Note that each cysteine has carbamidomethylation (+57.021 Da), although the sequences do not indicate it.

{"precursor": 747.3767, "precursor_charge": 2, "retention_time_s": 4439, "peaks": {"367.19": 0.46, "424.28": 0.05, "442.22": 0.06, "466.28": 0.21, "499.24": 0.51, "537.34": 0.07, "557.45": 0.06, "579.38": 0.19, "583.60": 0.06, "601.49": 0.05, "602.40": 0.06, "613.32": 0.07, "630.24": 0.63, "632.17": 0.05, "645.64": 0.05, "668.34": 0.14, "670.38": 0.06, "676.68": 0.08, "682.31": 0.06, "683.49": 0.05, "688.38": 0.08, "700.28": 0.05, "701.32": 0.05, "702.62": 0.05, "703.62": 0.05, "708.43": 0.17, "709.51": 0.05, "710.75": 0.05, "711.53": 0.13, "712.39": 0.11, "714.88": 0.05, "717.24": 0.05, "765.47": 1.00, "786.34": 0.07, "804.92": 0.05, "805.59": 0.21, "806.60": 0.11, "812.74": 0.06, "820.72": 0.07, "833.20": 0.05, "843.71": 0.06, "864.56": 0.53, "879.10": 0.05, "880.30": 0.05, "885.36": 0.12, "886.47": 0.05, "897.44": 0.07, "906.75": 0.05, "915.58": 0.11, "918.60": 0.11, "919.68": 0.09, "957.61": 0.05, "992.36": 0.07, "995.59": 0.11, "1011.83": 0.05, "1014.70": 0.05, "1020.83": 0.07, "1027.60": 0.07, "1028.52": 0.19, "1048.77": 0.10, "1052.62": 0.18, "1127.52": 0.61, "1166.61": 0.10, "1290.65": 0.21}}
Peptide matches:
1) [+27.9949]-IWNGMVGELVYGK	probable
PTMs: formylation on the N-terminus
Calculated mass: 1492.7384 Da
Precursor mass error: +0.3 ppm
Neutral mass: 1492.739 Da
Order taken from the database: I1-W2, G12-K13
Annotation: y3 (367.19), y4 (466.28), y5 (579.38), y6 (708.43), y7 (765.47), y8 (864.56), y9 (995.59), y10 (1052.62), y11 (1166.61), b3 (442.22), b4 (499.24), b5 (630.24), b7 (786.34), b8 (915.58), b9 (1028.52), b10 (1127.52), b11 (1290.65), b3-H2O (424.28), b5-NH3 (613.32), b8-H2O (897.44), y6 isotope (709.51)

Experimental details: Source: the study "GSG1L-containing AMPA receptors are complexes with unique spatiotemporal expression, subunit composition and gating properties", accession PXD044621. Organism(s): Rattus norvegicus. Conditions of this sample: material: brain membranes; extract: affinity purified protein complexes, in-gel tryptic digest. The peptides come from proteins digested with trypsin. Acquisition was done on LTQ Orbitrap Elite. The fragment scans are low resolution (about ±0.5 m/z).